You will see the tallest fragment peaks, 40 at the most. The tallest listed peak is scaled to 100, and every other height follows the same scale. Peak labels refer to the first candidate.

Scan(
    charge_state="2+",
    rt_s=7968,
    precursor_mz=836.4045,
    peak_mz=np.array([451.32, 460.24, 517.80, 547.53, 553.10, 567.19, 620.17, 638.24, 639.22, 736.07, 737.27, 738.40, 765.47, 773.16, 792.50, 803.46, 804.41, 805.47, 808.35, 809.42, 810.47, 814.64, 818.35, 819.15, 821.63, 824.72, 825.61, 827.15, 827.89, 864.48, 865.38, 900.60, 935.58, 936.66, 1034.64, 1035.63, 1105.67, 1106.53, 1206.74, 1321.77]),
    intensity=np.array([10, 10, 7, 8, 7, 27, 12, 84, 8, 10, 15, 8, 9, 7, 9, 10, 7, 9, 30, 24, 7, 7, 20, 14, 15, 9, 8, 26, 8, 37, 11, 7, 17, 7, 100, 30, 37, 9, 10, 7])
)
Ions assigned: 567.19 y(5); 638.24 y(6) +A; 737.27 y(7) +V; 808.35 y(8) +A; 765.47 b(4); 864.48 b(5) +V; 935.58 b(6) +A; 1034.64 b(7) +V; 1105.67 b(8) +A; 1206.74 b(9) +T; 1321.77 b(10) +D; 620.17 y(6)-H2O; 639.22 y(6) 13C; 738.40 y(7) 13C; 865.38 b(5) 13C; 936.66 b(6) 13C; 1035.63 b(7) 13C; 1106.53 b(8) 13C
Ranking:
1. [+304.2071]-SEMLVAVATDGDC[+57.0215] | 0.99
Modified residues: a TMTpro tag on the N-terminus and carbamidomethylation on C13
Formula: C62[13C]7H115N15[15N]2O26S2
Theoretical neutral mass: 1670.7816 Da
Explained intensity: 66%
Bond coverage: 7 of 12
From protein: Netrin receptor UNC5B (UNC5B, Q8IZJ1)
Location: 933-945
Organism: Homo sapiens
Order taken from the database: S1-L4, G11-C13

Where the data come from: The material is from Homo sapiens. Conditions of this sample: strain: HEK293A; material: cells; extract: streptavidin pulldown of biotinylated proteins; multiplexed conditions: Galphaq(Q209L)-TurboID, Galphaq(wild type)-TurboID, TurboID-CaaX control. The enzyme used for digestion was trypsin. The spectra come from Orbitrap Fusion, and fragmentation was by CID. Expect fragment mass errors of up to 0.5 m/z.